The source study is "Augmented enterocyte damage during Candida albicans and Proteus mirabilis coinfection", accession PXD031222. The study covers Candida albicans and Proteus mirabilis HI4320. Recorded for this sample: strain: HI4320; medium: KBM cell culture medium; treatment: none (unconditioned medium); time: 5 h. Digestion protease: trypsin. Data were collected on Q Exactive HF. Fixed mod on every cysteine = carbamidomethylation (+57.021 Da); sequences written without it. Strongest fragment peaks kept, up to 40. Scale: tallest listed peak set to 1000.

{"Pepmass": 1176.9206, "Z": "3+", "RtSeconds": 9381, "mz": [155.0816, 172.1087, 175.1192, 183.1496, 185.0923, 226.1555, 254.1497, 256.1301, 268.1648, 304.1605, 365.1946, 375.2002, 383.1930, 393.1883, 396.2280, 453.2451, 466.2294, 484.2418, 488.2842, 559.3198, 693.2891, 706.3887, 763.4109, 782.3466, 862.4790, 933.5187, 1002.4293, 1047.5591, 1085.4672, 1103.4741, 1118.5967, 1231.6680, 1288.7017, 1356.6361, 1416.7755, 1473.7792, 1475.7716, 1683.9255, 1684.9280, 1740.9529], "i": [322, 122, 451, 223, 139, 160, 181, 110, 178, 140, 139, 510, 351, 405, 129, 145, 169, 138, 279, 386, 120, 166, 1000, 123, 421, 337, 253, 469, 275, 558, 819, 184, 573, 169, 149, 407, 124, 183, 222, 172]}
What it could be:
- TPGHPEYGYTPGVETTTGPLGQGIANAVGFAIAER, 99%
PTMs: none; Elemental formula: C157H238N42O51; Error: +2.2 ppm; Share of listed intensity explained: 90%; Bonds covered: 23 of 34; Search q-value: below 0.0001; Protein's organism: Proteus mirabilis; Measured neutral mass: 3527.740 Da; Order not shown by the fragments: T1-G3, P5-Y7, G8-Y9, P11-V13, E14-T17, P19-L20
Peak annotations: PG internal 155.0816, y1 175.1192, PGV internal 254.1497, b3 256.1301, GPL internal 268.1648, y2 304.1605, a4 365.1946, y3 375.2002, PGVE internal 383.1930, b4 393.1883, PLGQG internal 453.2451, PGVET internal 484.2418, y4 488.2842, y5 559.3198, y6 706.3887, y7 763.4109, b7 782.3466, y8 862.4790, y9 933.5187, b9 1002.4293, y10 1047.5591, b10-H2O 1085.4672, b10 1103.4741, y11 1118.5967, y12 1231.6680, y13 1288.7017, b13 1356.6361, y14 1416.7755, y15 1473.7792, y17 1683.9255, y17 M+1 1684.9280, y18 1740.9529